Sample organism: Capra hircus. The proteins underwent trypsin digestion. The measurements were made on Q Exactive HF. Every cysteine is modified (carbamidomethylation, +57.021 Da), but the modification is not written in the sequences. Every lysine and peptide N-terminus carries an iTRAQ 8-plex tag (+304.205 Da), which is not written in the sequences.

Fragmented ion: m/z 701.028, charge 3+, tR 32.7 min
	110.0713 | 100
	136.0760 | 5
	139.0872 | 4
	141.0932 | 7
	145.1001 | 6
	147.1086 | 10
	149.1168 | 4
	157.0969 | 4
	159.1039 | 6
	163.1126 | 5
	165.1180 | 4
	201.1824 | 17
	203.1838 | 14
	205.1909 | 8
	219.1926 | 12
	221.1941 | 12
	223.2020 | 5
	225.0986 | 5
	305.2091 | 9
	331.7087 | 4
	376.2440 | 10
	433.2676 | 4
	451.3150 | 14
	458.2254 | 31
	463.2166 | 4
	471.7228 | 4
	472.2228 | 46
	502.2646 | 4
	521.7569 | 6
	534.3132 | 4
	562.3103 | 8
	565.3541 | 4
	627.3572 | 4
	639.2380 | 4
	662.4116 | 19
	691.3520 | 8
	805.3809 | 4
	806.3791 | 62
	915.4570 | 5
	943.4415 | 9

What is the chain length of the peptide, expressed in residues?
Number of residues: 13.

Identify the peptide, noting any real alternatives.
#1 AGEEDHVYSFPNK - firm, 99%

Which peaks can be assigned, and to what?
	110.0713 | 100 imm. H
	136.0760 | 5 imm. Y
	139.0872 | 4 ?
	141.0932 | 7 ?
	145.1001 | 6 ?
	147.1086 | 10 ?
	149.1168 | 4 ?
	157.0969 | 4 ?
	159.1039 | 6 ?
	163.1126 | 5 ?
	165.1180 | 4 ?
	201.1824 | 17 ?
	203.1838 | 14 ?
	205.1909 | 8 ?
	219.1926 | 12 ?
	221.1941 | 12 ?
	223.2020 | 5 ?
	225.0986 | 5 ?
	305.2091 | 9 cleaved tag
	331.7087 | 4 y3(2+)
	376.2440 | 10 b1
	433.2676 | 4 b2
	451.3150 | 14 y1
	458.2254 | 31 ?
	463.2166 | 4 b6-18(2+)
	471.7228 | 4 ?
	472.2228 | 46 b6(2+)
	502.2646 | 4 ?
	521.7569 | 6 b7(2+)
	534.3132 | 4 a3
	562.3103 | 8 b3
	565.3541 | 4 y2
	627.3572 | 4 ?
	639.2380 | 4 ?
	662.4116 | 19 y3
	691.3520 | 8 b4
	805.3809 | 4 ?
	806.3791 | 62 b5
	915.4570 | 5 ?
	943.4415 | 9 b6

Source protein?
Paxillin (A0A8C2XX50), residues 119 to 131; it is shared, with other genes numbering 2.

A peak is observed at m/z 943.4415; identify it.
The signal at m/z 943.4415 corresponds to b6, namely the first 6 residues (AGEEDH), charge 1+.

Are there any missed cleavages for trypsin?
Missed cleavages: none.